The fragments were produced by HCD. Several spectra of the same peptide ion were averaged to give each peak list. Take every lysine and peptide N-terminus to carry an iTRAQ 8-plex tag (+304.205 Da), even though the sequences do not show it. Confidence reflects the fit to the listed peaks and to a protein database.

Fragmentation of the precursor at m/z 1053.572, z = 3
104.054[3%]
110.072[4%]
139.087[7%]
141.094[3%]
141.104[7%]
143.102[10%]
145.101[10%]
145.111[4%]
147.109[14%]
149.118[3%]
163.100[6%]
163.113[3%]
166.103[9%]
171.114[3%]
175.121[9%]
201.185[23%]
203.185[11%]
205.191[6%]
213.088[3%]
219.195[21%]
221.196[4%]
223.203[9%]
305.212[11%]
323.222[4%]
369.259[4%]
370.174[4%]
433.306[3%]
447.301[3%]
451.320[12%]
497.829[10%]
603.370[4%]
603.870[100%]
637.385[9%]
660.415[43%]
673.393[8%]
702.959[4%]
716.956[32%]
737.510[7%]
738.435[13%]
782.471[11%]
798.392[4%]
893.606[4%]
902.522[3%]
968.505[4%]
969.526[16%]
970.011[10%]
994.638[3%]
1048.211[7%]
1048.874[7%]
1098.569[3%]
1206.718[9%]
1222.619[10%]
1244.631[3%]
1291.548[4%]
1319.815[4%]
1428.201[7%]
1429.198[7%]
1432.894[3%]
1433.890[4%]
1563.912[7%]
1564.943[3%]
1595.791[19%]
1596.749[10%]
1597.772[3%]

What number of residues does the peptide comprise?
It has 21 residues.

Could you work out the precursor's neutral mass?
First m/z − 1.00728, then × 3: 3157.694 Da.

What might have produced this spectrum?
KGVTPDIIMPTGNEETETGEK - secure, 99%

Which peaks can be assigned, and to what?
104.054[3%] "Imm-M"
110.072[4%] "none"
139.087[7%] "none"
141.094[3%] "none"
141.104[7%] "none"
143.102[10%] "none"
145.101[10%] "none"
145.111[4%] "none"
147.109[14%] "none"
149.118[3%] "none"
163.100[6%] "none"
163.113[3%] "none"
166.103[9%] "none"
171.114[3%] "none"
175.121[9%] "none"
201.185[23%] "none"
203.185[11%] "none"
205.191[6%] "none"
213.088[3%] "internal PD"
219.195[21%] "none"
221.196[4%] "none"
223.203[9%] "none"
305.212[11%] "cleaved tag"
323.222[4%] "none"
369.259[4%] "b1^2+"
370.174[4%] "internal PTGN"
433.306[3%] "y1-H2O"
447.301[3%] "b3^2+"
451.320[12%] "y1"
497.829[10%] "b4^2+"
603.370[4%] "none"
603.870[100%] "b6^2+"
637.385[9%] "y3"
660.415[43%] "b7^2+"
673.393[8%] "none"
702.959[4%] "none"
716.956[32%] "b8^2+"
737.510[7%] "b1"
738.435[13%] "y4"
782.471[11%] "b9^2+"
798.392[4%] "y12^2+"
893.606[4%] "b3"
902.522[3%] "none"
968.505[4%] "y6"
969.526[16%] "none"
970.011[10%] "none"
994.638[3%] "b4"
1048.211[7%] "none"
1048.874[7%] "none"
1098.569[3%] "none"
1206.718[9%] "b6"
1222.619[10%] "none"
1244.631[3%] "none"
1291.548[4%] "none"
1319.815[4%] "b7"
1428.201[7%] "none"
1429.198[7%] "none"
1432.894[3%] "b8"
1433.890[4%] "b8 isotope"
1563.912[7%] "b9"
1564.943[3%] "none"
1595.791[19%] "y12"
1596.749[10%] "none"
1597.772[3%] "none"